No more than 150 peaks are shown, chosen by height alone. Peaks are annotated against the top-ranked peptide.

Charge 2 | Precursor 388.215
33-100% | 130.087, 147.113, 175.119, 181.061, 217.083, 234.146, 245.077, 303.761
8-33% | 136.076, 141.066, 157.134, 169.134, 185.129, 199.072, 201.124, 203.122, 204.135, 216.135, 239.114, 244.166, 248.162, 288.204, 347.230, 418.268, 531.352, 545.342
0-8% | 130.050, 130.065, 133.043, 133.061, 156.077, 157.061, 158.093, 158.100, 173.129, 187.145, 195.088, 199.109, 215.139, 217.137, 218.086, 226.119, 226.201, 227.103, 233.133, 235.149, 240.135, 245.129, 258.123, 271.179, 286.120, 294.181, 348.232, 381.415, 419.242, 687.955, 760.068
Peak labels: 234.15: y2; 217.08: a2; 147.11: y1; 245.08: b2; 130.09: y1-NH3; 531.35: y5; 418.27: y4; 185.13: internal LA; 216.14: y2-H2O; 201.12: y4-NH3^2; 157.13: internal LA-CO; 347.23: y3; 218.09: a2 M+1; 235.15: y2 M+1; 348.23: y3 M+1; 217.14: y2-H2O M+1
Match: DELAISK
P(correct): 95%
PTMs: none | Elemental formula: C33H58N8O13 | Theoretical neutral mass: 774.4123 Da | Intensity explained: 51% | Organism: Equus caballus | Order not fixed by the main ion series: D1-E2

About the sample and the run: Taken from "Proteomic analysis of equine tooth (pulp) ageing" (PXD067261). Source species: Equus caballus. Sample conditions: material: dental pulp of cheek tooth; extract: guanidine hydrochloride extract. The protein sample was treated with trypsin for digestion. Mass spectrometer used: Q Exactive HF.